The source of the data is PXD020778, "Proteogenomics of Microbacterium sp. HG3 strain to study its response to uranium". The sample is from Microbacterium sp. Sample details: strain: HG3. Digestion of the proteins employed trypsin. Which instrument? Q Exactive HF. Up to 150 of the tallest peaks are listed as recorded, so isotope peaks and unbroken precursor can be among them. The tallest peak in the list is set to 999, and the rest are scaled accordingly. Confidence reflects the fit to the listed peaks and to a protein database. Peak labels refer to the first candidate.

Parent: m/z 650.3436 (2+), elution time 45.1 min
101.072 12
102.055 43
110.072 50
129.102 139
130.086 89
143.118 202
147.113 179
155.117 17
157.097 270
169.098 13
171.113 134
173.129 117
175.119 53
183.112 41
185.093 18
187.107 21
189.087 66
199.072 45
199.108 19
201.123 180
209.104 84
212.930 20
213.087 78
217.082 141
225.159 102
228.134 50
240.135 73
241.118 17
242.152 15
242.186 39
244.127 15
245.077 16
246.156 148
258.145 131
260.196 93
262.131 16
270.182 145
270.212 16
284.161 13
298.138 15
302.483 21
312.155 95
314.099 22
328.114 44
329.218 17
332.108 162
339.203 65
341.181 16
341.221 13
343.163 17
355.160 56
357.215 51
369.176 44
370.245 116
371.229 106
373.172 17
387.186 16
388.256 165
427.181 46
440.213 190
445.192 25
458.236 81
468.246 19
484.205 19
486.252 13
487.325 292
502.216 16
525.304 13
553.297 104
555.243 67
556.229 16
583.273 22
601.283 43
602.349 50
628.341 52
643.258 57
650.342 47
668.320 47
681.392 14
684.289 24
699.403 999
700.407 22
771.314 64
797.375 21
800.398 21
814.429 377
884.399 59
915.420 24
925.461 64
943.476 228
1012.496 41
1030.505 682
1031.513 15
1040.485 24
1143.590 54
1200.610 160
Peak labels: 101.072 (imm(Q)), 102.055 (imm(E)), 129.102 (a2), 130.086 (y1-NH3), 143.118 (int GL-CO), 147.113 (y1), 157.097 (b2), 171.113 (int GL), 173.129 (int LS-CO), 183.112 (int LS-H2O), 185.093 (int DP-CO), 189.087 (int SE-CO), 199.072 (int SE-H2O), 201.123 (int LS), 213.087 (int DP), 217.082 (int SE), 228.134 (int VQ), 240.135 (int GLS-H2O), 242.152 (int QI), 242.186 (a3), 245.077 (int ED), 258.145 (int GLS), 260.196 (y2), 270.182 (b3), 312.155 (int PDV), 314.099 (int SED-H2O), 328.114 (int DPD), 329.218 (a4), 332.108 (int SED), 339.203 (b4-H2O), 343.163 (int DVQ), 357.215 (b4), 370.245 (y3-H2O), 371.229 (y3-NH3), 387.186 (int GLSE), 388.256 (y3), 427.181 (int DPDV), 440.213 (int PDVQ), 445.192 (int LSED), 468.246 (b5-H2O), 486.252 (b5), 487.325 (y4), 553.297 (int PDVQI), 583.273 (b6-H2O), 601.283 (b6), 602.349 (y5), 650.342 (precursor(2+)), 681.392 (y6-H2O), 699.403 (y6), 700.407 (y6 M+1), 814.429 (y7), 925.461 (y8-H2O), 943.476 (y8), 1012.496 (y9-H2O), 1030.505 (y9), 1031.513 (y9 M+1), 1040.485 (b10), 1143.590 (y10), 1200.610 (y11)
Candidates:
- VGLSEDPDVQIK (prob. 99%)
Modifications: none; Chemical formula: C56H94N14O21; Calculated mass: 1298.6718 Da; Backbone bonds with an ion: 11 of 11; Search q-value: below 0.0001